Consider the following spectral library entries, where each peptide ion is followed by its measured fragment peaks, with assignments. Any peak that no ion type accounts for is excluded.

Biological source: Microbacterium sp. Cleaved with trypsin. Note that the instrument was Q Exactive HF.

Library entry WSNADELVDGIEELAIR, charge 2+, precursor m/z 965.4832
(158.093 0.05) "y1-NH3"
(159.092 0.54) "immonium W"
(175.119 0.18) "y1"
(186.087 0.09) "internal NA"
(202.082 0.06) "internal SN"
(213.160 0.04) "internal LV"
(245.077 0.05) "internal DE"
(246.125 0.04) "a2"
(256.110 0.03) "b2-H2O"
(273.118 0.05) "internal SNA"
(274.119 0.10) "b2"
(288.203 0.07) "y2"
(301.115 0.05) "internal NAD"
(316.114 0.03) "internal ADE"
(358.161 0.05) "internal DEL"
(359.240 0.13) "y3"
(370.150 0.08) "b3-H2O"
(371.132 0.06) "b3-NH3"
(388.159 0.12) "b3"
(430.157 0.06) "internal NADE"
(431.205 0.04) "a4"
(442.170 0.04) "b4-NH3"
(459.199 0.08) "b4"
(472.325 0.13) "y4"
(557.199 0.13) "b5-NH3"
(574.225 0.07) "b5"
(601.368 0.13) "y5"
(685.257 0.04) "b6-H2O"
(686.242 0.09) "b6-NH3"
(703.268 0.04) "b6"
(730.411 0.22) "y6"
(788.354 0.03) "a7"
(799.329 0.05) "b7-NH3"
(816.353 0.06) "b7"
(843.496 0.07) "y7"
(900.516 0.68) "y8"
(915.423 0.03) "b8"
(1015.543 1.00) "y9"
(1114.611 0.88) "y10"
(1227.695 0.53) "y11"
(1338.728 0.07) "y12-H2O"
(1356.739 0.29) "y12"
(1471.766 0.43) "y13"
(1542.802 0.19) "y14"
(1656.849 0.10) "y15"
(1743.876 0.10) "y16"
Chance of being right: 0.99

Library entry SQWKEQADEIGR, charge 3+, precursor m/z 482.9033
(102.056 0.36) "immonium E"
(159.092 0.35) "immonium W"
(175.119 1.00) "y1"
(216.099 0.57) "b2"
(345.228 0.34) "y3"
(474.266 0.52) "y4"
(589.292 0.43) "y5"
(917.436 0.62) "y8"
Chance of being right: 0.99

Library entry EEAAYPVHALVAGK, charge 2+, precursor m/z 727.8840
(102.055 0.11) "a1"
(110.072 0.04) "immonium H"
(129.102 0.21) "y1-H2O"
(130.086 0.06) "y1-NH3"
(136.076 0.42) "immonium Y"
(147.113 0.16) "y1"
(204.134 0.20) "y2"
(231.097 0.24) "a2"
(241.081 0.20) "b2-H2O"
(259.093 0.33) "b2"
(261.124 0.04) "internal YP"
(275.170 0.25) "y3"
(312.119 0.62) "b3-H2O"
(330.130 0.35) "b3"
(334.189 0.06) "internal PVH"
(374.239 0.05) "y4"
(383.155 0.33) "b4-H2O"
(401.166 0.23) "b4"
(405.226 0.14) "internal PVHA"
(421.254 0.10) "internal VHAL"
(487.323 0.06) "y5"
(518.308 0.19) "internal PVHAL"
(558.361 0.13) "y6"
(564.229 0.05) "b5"
(617.377 0.31) "internal PVHALV"
(695.416 0.20) "y7"
(794.490 0.05) "y8"
(891.541 1.00) "y9"
(1054.604 0.29) "y10"
(1125.644 0.13) "y11"
(1196.679 0.15) "y12"
Chance of being right: 0.99